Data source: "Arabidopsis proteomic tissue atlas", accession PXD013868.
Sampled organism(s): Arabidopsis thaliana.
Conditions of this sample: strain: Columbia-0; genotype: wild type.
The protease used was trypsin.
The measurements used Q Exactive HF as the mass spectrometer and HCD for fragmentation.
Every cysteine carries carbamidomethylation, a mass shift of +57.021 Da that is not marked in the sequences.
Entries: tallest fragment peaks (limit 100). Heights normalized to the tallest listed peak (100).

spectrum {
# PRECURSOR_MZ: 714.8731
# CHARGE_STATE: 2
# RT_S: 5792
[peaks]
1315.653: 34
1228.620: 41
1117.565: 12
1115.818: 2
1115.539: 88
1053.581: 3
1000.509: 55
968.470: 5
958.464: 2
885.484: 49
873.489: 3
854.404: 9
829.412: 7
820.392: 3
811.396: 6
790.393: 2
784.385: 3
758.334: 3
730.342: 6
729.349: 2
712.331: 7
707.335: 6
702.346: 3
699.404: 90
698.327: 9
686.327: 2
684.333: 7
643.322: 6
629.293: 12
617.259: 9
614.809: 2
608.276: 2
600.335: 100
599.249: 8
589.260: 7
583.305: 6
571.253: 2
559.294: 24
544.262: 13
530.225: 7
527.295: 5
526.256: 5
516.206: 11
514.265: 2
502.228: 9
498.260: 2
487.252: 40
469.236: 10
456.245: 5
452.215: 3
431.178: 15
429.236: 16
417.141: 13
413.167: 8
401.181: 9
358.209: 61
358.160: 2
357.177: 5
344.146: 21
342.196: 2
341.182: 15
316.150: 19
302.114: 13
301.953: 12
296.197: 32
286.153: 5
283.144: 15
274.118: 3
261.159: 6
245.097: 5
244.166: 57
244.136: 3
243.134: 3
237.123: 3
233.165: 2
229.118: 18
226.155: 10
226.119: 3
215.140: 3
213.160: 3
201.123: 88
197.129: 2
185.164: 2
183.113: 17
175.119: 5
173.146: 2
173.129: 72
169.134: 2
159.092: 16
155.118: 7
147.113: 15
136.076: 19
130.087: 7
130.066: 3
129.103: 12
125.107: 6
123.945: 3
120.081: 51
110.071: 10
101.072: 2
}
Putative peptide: LSLDDWVLENPK (confidence 99%)
Chemical formula: C65H101N15O21
Calculated mass: 1427.7296 Da
Bonds covered: 11 of 11
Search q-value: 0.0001
Measured neutral mass: 1427.732 Da
Fragment matches:
147.113 y(1)
244.166 y(2)
358.209 y(3)
487.252 y(4)
600.335 y(5)
699.404 y(6)
885.484 y(7)
1000.509 y(8)
1115.539 y(9)
1228.620 y(10)
614.809 y(10)²⁺
1315.653 y(11)
201.123 b(2)
429.236 b(4)
544.262 b(5)
730.342 b(6)
829.412 b(7)
129.103 y(1)-H2O
130.087 y(1)-NH3
226.155 y(2)-H2O
341.182 y(3)-NH3
469.236 y(4)-H2O
583.305 y(5)-NH3
183.113 b(2)-H2O
296.197 b(3)-H2O
526.256 b(5)-H2O
712.331 b(6)-H2O
811.396 b(7)-H2O
173.129 a(2)
702.346 a(6)
185.164 int(VL-CO)
213.160 int(VL)
215.140 int(LE-CO)
229.118 int(LD)
243.134 int(LE)
274.118 int(DW-CO)
286.153 int(WV)
302.114 int(DW)
316.150 int(SLD)
344.146 int(LDD)
357.177 int(LEN)
401.181 int(DWV)
417.141 int(DDW)
431.178 int(SLDD)
456.245 int(VLEN)
514.265 int(DWVL)
516.206 int(DDWV)
530.225 int(LDDW)
159.092 imm. W